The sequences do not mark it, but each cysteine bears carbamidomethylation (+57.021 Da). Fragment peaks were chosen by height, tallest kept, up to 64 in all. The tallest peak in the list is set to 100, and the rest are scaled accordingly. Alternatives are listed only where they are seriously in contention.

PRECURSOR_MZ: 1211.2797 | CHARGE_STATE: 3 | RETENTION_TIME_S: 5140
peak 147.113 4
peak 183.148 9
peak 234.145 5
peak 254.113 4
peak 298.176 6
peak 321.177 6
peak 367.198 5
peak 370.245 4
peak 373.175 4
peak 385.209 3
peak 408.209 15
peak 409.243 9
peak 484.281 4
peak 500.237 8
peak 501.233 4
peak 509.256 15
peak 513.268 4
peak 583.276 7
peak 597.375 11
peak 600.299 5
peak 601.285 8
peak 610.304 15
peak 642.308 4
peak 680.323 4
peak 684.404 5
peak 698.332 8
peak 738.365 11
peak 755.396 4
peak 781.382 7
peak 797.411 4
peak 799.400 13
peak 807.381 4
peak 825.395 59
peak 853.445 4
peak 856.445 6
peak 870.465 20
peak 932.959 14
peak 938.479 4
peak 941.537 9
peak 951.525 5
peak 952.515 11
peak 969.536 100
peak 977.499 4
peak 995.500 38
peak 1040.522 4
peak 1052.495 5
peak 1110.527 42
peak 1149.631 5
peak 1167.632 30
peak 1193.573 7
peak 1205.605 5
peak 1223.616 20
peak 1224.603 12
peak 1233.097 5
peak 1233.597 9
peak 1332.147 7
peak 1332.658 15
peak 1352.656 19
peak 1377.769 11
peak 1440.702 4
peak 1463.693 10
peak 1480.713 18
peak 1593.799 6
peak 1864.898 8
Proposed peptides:
#1 KQINISDAVPTPISSDTPSSIQEIDGISQTTSSSK, probability 99%
Mods: none
Formula: C152H255N41O61
Stretches of unproven order: K1-I3, N4-I5, D7-A8, P10-T11, P12-I13, S14-T17, P18-S20
Peak labels:
y1	147.11
y2	234.15
VPT internal	298.18
y3	321.18
b3	370.25
PISS internal	385.21
y4	408.21
PTPI internal	409.24
PISSD internal	500.24
y5	509.26
PSSIQ internal	513.27
b5	597.38
PISSDT internal	601.29
y6	610.30
PSSIQE internal	642.31
b6	684.40
y7	738.37
y8-H2O	807.38
y8	825.40
b8-NH3	853.45
b8	870.47
y18^2	932.96
y9	938.48
a9	941.54
b9-H2O	951.53
b9-NH3	952.52
b9	969.54
y10	995.50
y11	1110.53
b11-H2O	1149.63
b11	1167.63
prec-NH3^3	1205.61
y12	1223.62
y24^2	1233.10
y24^2 isotope	1233.60
y26^2	1332.15
y26^2 isotope	1332.66
y13	1352.66
b13	1377.77
y14-NH3	1463.69
y14	1480.71
y15	1593.80
y18	1864.90

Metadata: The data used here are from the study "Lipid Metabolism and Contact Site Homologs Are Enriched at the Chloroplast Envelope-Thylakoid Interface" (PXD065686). Species: Lathyrus oleraceus. The proteins underwent trypsin digestion. MS instrument: Orbitrap Eclipse.